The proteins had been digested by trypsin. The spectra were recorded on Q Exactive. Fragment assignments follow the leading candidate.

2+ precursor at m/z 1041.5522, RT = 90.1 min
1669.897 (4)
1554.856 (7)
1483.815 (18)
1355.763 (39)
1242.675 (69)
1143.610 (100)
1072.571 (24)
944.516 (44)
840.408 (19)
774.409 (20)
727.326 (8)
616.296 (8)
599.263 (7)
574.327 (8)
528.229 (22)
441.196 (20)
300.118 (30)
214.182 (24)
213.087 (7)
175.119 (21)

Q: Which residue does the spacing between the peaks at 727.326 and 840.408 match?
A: The gap comes to 113.082. The residue that fits is leucine or isoleucine (L/I), residue mass 113.084.

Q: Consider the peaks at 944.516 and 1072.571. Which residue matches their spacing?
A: For a gap of 128.055, the match is glutamine (Q), with residue mass 128.059.

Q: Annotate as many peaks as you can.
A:
y1 +R	175.12
y5	574.33
y7 +AE	774.41
y9 +GI	944.52
y10 +Q	1072.57
y11 +A	1143.61
y12 +V	1242.68
y13 +L	1355.76
y14 +Q	1483.82
y15 +A	1554.86
y16 +D	1669.90
b3 +SPD	300.12
b5 +LD	528.23
b6 +A	599.26
b7 +Q	727.33
b8 +L	840.41
internal PD	213.09
internal PDLD	441.20

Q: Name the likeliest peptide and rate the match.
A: SPDLDAQLVAQGIAEQLASR
Est. probability: 99%